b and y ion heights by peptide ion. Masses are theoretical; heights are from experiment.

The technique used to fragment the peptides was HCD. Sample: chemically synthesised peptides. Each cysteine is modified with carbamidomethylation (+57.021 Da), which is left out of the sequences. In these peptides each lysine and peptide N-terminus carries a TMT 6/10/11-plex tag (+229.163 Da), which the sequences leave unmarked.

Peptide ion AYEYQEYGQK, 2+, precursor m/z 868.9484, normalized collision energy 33
593.313(999) b3
301.207(949) b1
561.356(749) y3
724.419(729) y4
376.276(709) y1
1013.478(509) b6
464.271(490) b2
884.435(450) b5
853.462(410) y5
756.377(400) b4
1144.584(340) y7
981.520(310) y6
1176.541(230) b7
504.334(210) y2
1436.690(180) y9
1273.626(170) y8
1361.621(130) b9
1233.562(100) b8

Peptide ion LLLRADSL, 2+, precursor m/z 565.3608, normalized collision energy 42
456.297(999) b6^2+
343.254(569) b1
569.422(490) b3
456.338(450) b2
363.265(390) b4^2+
787.467(290) y7
219.134(270) y2
674.383(210) y6
132.102(190) y1
499.813(190) b7^2+
561.299(110) y5
398.784(50) b5^2+
725.523(20) b4

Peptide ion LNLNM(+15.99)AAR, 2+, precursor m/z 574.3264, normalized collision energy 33
175.119(999) y1
343.254(460) b1
684.424(360) b4
457.297(260) b2
570.381(230) b3
805.398(200) y7
317.193(150) y3
973.534(150) b7
902.497(130) b6
246.156(110) y2
831.460(90) b5
578.271(40) y5
691.356(40) y6

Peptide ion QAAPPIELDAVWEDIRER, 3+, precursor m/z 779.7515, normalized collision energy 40
500.303(999) b3
429.266(390) b2
287.177(280) y4^2+
358.229(220) b1
587.304(170) y9^2+
175.119(160) y1
573.347(130) y4
807.493(110) b6
936.535(110) b7
919.476(100) y15^2+
597.356(70) b4
502.251(60) y7^2+
1003.496(60) y7
304.162(50) y2
870.949(50) y14^2+
344.690(40) y5^2+
688.374(40) y5
1173.601(40) y9
551.786(30) y8^2+
701.360(30) y11^2+
817.416(30) y6
1164.646(30) b9
644.818(20) y10^2+
990.513(20) y17^2+
1102.564(20) y8
1288.628(20) y10
230.635(10) y3^2+
460.263(10) y3
1235.683(10) b10
1401.712(10) y11

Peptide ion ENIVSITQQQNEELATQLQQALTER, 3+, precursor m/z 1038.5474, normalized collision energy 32
685.408(999) b4
885.524(845) b6
405.209(692) y3
1187.638(692) y10
772.440(615) b5
845.448(538) y7
958.532(538) y8
986.572(538) b7
1258.675(538) y11
589.330(461) y5
175.119(384) y1
518.293(384) y4
586.340(384) b3
717.389(384) y6
1086.590(384) y9
1114.631(384) b8
1371.759(384) y12
1242.689(307) b9
304.162(230) y2
473.256(154) b2
1500.802(154) y13
1171.601(77) y20^2+